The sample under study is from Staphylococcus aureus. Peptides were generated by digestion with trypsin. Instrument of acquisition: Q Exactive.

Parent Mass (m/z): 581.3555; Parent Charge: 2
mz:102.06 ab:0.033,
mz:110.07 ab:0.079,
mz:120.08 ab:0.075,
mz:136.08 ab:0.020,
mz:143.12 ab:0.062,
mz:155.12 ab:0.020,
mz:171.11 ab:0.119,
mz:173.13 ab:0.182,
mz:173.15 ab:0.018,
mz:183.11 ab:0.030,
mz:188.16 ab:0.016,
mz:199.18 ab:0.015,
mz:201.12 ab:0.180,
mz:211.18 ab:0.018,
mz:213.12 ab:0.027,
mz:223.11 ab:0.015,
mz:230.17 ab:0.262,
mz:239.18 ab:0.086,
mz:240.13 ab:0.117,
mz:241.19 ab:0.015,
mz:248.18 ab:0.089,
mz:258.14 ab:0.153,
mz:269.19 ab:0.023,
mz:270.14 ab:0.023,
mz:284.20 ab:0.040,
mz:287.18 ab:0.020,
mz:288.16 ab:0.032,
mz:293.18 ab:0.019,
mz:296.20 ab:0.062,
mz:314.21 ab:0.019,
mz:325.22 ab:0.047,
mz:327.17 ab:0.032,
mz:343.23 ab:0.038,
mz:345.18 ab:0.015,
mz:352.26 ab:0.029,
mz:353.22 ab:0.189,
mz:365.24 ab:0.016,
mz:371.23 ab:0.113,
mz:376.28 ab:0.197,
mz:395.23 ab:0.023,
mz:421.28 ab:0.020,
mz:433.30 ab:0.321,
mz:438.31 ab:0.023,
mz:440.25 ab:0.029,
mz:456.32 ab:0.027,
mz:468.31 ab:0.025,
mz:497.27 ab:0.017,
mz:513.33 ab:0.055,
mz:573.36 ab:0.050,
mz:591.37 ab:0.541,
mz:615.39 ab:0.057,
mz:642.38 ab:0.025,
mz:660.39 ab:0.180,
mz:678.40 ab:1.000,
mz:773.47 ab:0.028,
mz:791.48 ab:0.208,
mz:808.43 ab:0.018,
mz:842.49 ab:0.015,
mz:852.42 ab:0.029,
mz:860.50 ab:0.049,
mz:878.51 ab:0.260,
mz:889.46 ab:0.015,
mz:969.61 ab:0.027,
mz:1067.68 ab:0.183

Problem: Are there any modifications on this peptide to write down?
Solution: Yes, namely a TMT 6/10/11-plex tag on K10.

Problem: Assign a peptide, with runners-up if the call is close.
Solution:
- LGISLSGTGK(+229.16) (confidence 99%)

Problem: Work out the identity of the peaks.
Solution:
  143.12 a2
  171.11 b2
  173.13 int(IS-CO)
  183.11 int(IS-H2O)
  201.12 int(IS)
  230.17 tag ion
  240.13 int(GIS-H2O)
  258.14 int(GIS)
  270.14 int(SLS-H2O)
  284.20 b3
  288.16 int(SLS)
  296.20 int(ISL-H2O)
  314.21 int(ISL)
  343.23 a4
  345.18 int(SLSG)
  353.22 b4-H2O
  371.23 b4
  376.28 y1
  433.30 y2
  573.36 y4-H2O
  591.37 y4
  660.39 y5-H2O
  678.40 y5
  773.47 y6-H2O
  791.48 y6
  860.50 y7-H2O
  878.51 y7

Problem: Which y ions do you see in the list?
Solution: y1, y2, y4, y5, y6 and y7.